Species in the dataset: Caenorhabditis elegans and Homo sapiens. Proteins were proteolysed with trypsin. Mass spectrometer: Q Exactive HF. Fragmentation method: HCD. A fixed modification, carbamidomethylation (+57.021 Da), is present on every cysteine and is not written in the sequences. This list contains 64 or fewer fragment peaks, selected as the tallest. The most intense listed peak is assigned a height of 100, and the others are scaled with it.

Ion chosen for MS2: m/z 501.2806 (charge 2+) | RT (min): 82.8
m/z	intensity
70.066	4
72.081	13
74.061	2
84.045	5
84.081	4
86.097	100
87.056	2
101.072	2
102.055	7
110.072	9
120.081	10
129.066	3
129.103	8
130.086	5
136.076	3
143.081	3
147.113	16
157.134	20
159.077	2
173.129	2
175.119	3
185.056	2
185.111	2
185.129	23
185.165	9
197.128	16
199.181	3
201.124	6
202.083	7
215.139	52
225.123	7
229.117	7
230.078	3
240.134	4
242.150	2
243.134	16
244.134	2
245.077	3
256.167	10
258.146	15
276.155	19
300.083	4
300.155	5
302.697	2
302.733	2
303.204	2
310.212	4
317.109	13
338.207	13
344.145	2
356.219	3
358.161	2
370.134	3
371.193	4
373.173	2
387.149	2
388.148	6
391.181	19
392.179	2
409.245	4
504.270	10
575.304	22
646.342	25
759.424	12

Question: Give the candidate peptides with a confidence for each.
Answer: ELLAAIDEK
Match confidence: firm

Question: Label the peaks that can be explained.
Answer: 84.045: imm. E-18 | 84.081: imm. K-17 | 86.097: imm. L/I | 102.055: a1 | 129.103: y1-18 | 130.086: y1-17 | 143.081: int AA | 147.113: y1 | 157.134: int LA-28 | 185.129: int LA | 201.124: int ID-28 | 215.139: a2 | 225.123: b2-18 | 229.117: int ID | 243.134: b2 | 245.077: int DE | 256.167: int LAA | 258.146: y2-18 | 276.155: y2 | 300.155: int AID | 338.207: b3-18 | 356.219: b3 | 358.161: int IDE | 371.193: int AAID | 373.173: y3-18 | 391.181: y3 | 409.245: b4-18 | 504.270: y4 | 575.304: y5 | 646.342: y6 | 759.424: y7

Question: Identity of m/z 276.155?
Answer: It is y2 at m/z 276.155: the last 2 residues (EK), charge 1+.

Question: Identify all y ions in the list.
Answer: y1, y2, y3, y4, y5, y6 and y7.

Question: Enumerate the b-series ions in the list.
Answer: b2 and b3.

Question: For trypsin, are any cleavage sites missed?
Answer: It has none.